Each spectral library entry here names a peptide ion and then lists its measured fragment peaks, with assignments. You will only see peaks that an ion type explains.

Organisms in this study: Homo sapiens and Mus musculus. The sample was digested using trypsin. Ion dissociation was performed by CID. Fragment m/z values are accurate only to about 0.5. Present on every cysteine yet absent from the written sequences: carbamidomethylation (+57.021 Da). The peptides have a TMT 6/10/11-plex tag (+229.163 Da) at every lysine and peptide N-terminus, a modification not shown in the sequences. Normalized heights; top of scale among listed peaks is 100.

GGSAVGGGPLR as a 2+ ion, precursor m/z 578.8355
175.2|11 y1; 344.2|9 b2; 368.1|17 y3-NH3; 425.2|11 y4-NH3; 431.1|15 b3; 499.3|9 y5; 502.2|38 b4; 556.4|30 y6; 569.9|61 prec-H2O 2+; 601.3|46 b5
655.3|9 y7; 658.2|20 b6; 715.5|23 b7; 772.4|100 b8; 773.5|11 b8 iso1; 813.5|13 y9; 870.4|23 y10; 954.5|23 a10; 982.5|39 b10
Posterior probability: 0.99

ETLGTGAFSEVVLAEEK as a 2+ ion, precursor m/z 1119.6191
505.4|77 y2; 573.5|50 y8 2+ or b3; 630.3|55 b4; 818.5|50 y5; 859.4|83 b7; 917.6|76 y6; 1222.7|63 b10; 1232.6|62 y9; 1379.9|100 y10
Posterior probability: 0.99

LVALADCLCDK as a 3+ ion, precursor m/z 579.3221
326.2|43 y3 2+; 376.2|41 y1; 377.2|11 y1 iso1; 462.8|18 y5 2+; 473.2|12 y2-H2O; 486.8|30 b7 2+; 491.2|64 y2; 492.2|22 y2 iso1; 520.2|22 y6 2+; 543.6|100 b8 2+
555.9|17 y7 2+; 573.5|39 prec-H2O 3+; 614.4|53 b9-H2O 2+; 623.5|58 b9 2+; 626.3|15 b4; 651.3|89 y3; 652.4|34 y3 iso1; 681.1|39 b10 2+; 697.4|16 b5 or y10 2+; 812.5|13 b6
1085.6|15 b8
Posterior probability: 0.99